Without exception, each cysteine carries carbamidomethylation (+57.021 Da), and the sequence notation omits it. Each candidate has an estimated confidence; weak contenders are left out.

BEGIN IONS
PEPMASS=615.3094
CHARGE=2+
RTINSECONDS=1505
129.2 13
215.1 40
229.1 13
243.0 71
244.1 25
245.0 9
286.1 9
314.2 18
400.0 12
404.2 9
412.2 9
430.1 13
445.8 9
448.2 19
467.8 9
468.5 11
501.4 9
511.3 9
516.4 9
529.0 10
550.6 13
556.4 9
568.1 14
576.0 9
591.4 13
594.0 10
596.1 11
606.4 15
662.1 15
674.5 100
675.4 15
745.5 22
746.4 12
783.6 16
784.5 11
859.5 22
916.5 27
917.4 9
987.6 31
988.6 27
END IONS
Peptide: LEAGNAPESVSR
Reliability: near certain
Monoisotopic mass: 1228.6048 Da; Intensity explained: 58%; Order not shown by the fragments: L1-E2, P7-E8, S9-R12
Fragment ions: {"y4+": 448.2, "y6+": 674.5, "y7+": 745.5, "y8+": 859.5, "y9+": 916.5, "y10+": 987.6, "b2+": 243.0, "b3+": 314.2, "b6+": 556.4, "a2+": 215.1, "a3+": 286.1, "precursor-H2O++": 606.4, "y6+ iso1": 675.4, "y7+ iso1": 746.4, "y9+ iso1": 917.4}

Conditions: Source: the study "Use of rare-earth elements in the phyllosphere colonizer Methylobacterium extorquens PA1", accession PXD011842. The sample material stems from Methylorubrum extorquens PA1. The sample: strain: PA1; material: bacterial cells. The enzyme used for digestion was trypsin. Acquisition details: instrument Orbitrap Fusion, fragmentation HCD. Fragment masses are of low resolution, good to about 0.5 m/z.